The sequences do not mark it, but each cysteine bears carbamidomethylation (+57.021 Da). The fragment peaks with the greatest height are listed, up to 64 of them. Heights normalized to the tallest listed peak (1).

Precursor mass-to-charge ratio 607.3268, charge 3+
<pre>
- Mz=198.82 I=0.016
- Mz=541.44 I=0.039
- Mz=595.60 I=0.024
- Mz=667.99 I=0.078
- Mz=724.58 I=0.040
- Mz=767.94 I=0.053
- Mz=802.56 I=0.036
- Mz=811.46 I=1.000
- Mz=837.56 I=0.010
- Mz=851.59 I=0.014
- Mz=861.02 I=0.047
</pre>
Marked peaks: 851.59 -> y7; 667.99 -> y12^2; 724.58 -> y13^2 +I; 767.94 -> y14^2 +S; 541.44 -> y15^3 +S; 861.02 -> y16^2 +V; 595.60 -> b12^2; 802.56 -> y15-18^2; 811.46 -> b8 or y15^2
Putative IDs:
#1 VVSSITSHSAGYLNKEK [0.99]
Formula: C79H130N22O27 | Matched intensity: 98% | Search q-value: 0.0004 | Organism: Trichococcus patagoniensis | Measured neutral mass: 1818.959 Da | Stretches of unproven order: T6-A10, G11-Y12, L13-K17

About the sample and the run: Biological source: Trichococcus patagoniensis. Recorded for this sample: strain: DSM 18806T; material: cells; treatment: growth at 0 °C; extract: French press lysate, in-gel tryptic digest; fraction: gel slice b. Enzyme used for proteolysis: trypsin. Instrument: LTQ Orbitrap (fragmentation by CID). Fragment m/z values are accurate only to about 0.5.